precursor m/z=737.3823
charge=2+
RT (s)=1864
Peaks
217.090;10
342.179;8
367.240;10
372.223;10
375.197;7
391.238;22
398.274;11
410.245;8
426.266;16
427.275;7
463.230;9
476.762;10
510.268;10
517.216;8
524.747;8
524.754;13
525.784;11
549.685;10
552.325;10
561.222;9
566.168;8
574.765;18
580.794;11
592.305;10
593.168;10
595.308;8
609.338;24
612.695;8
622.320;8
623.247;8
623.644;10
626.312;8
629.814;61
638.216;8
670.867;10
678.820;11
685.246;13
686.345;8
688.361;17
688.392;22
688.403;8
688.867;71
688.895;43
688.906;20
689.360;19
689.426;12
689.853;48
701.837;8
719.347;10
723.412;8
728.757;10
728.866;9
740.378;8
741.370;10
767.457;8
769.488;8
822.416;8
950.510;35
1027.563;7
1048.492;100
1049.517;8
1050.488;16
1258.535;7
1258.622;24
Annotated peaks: 372.223: y3 | 1048.492: y9 | 524.747: y9^2 | 1258.622: y11 | 629.814: y11^2 | 426.266: b4 | 767.457: b7 | 609.338: y6-98 | 740.378: y7-98 | 950.510: y9-98 | 398.274: a4 | 688.392: parent-98^2 | 728.866: parent-17^2
Shortlist:
1. SKPIPIMPAS[+79.9663]PQK 90%
Mods: phosphorylation on S10; Chemical formula: C63H109N16O20PS; Theoretical neutral mass: 1472.7462 Da; Backbone bonds with an ion: 4 of 12; Protein match: Dynamin-1-like protein (DNM1L, O00429); Residues: 607-619; Residues whose order the peaks leave open: S1-K2, P3-I4, P5-M7, P8-S10, P11-K13

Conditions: Organism(s): Homo sapiens. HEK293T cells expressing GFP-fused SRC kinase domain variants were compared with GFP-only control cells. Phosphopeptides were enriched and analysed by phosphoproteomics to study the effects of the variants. Sample conditions: strain: HEK293T; material: cell lysate; extract: TiO2 phosphopeptide enrichment. Protease for the digest: trypsin.